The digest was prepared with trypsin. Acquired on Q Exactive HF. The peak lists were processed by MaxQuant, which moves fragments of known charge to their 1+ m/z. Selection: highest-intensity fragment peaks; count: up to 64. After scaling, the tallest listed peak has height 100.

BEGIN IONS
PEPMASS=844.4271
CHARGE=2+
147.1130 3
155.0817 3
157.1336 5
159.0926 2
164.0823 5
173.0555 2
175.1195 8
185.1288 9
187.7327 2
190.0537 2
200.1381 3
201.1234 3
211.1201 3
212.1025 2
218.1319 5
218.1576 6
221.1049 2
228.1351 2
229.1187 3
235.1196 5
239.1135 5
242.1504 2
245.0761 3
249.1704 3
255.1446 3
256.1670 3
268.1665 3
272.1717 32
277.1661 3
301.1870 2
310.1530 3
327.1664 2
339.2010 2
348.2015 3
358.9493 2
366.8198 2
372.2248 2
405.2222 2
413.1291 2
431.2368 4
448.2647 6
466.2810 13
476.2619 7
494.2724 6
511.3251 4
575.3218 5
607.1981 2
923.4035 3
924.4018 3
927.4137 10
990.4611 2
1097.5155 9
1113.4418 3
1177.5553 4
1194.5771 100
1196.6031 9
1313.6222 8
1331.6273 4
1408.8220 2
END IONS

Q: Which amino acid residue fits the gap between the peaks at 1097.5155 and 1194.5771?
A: Subtraction gives 97.0616, which matches the residue mass of proline (P) (97.0528).

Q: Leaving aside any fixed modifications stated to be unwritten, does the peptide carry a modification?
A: None to report.

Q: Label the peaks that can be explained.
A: 175.1195 is y1 +R, 272.1717 is y2 +P, 927.4137 is y7, 1097.5155 is y9 +GI, 1194.5771 is y10 +P, 1331.6273 is y11 +H, 185.1288 is b2 +AL, 256.1670 is b3 +A, 494.2724 is b5 +TH, 255.1446 is y2-NH3, 1177.5553 is y10-NH3, 1313.6222 is y11-H2O, 339.2010 is b4-H2O, 476.2619 is b5-H2O, 157.1336 is a2, 155.0817 is int(PG), 201.1234 is int(IS), 211.1201 is int(TH-CO), 221.1049 is int(TH-H2O), 235.1196 is int(HP), 239.1135 is int(TH), 268.1665 is int(PGI), 310.1530 is int(ATH), 405.2222 is int(HPGI)

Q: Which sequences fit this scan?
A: ALATHPGISFYEEPR
Est. probability: 99%